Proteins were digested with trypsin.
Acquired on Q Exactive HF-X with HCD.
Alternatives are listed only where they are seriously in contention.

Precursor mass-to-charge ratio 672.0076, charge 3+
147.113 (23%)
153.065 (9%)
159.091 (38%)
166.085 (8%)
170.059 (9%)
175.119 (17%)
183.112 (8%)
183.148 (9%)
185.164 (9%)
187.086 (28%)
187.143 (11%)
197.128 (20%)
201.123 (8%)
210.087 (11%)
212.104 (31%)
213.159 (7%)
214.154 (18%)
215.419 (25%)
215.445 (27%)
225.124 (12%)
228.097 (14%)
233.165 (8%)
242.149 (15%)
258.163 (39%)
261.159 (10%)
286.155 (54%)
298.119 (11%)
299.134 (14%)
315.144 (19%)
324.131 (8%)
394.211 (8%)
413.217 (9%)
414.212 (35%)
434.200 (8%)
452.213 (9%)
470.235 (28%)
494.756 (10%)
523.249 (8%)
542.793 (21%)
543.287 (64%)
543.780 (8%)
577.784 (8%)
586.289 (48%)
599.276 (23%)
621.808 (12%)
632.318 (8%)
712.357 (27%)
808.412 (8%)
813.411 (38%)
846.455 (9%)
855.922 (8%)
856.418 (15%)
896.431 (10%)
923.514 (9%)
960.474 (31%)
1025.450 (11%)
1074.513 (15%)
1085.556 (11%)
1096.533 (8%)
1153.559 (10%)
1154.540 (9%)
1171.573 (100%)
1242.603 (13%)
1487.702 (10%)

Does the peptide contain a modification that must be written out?
The answer is no.

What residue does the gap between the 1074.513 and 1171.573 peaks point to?
A difference of 97.060 is observed; it matches proline (P), residue mass 97.053.

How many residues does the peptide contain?
The peptide has 18 residues.

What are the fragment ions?
147.11 y1 +K | 413.22 y3 +HE | 470.24 y4 +G | 599.28 y5 +E | 712.36 y6 +L | 813.41 y7 +T | 960.47 y8 +F | 1074.51 y9 +N | 1171.57 y10 +P | 586.29 y10^2+ | 1242.60 y11 +A | 621.81 y11^2+ | 1487.70 y14 +GST | 286.16 b2 +VW | 414.21 b3 +Q | 1153.56 y10-H2O | 1154.54 y10-NH3 | 577.78 y10-NH3^2+ | 855.92 y16-H2O^2+ | 856.42 y16-NH3^2+ | 258.16 a2 | 212.10 int(PN) | 214.15 int(QL-CO) | 242.15 int(QL) | 315.14 int(WQ) | 324.13 int(EGH) | 159.09 Imm-W

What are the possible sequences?
VWQLGSTAPNFTLEGHEK [99%]

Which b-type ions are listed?
b2 and b3.

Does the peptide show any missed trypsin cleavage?
None.

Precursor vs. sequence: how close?
The computed m/z is 672.0058; the error is therefore +2.7 ppm.

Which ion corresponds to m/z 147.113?
The ion y1 gives the peak at m/z 147.113; it corresponds to the last residue (K), charge 1+.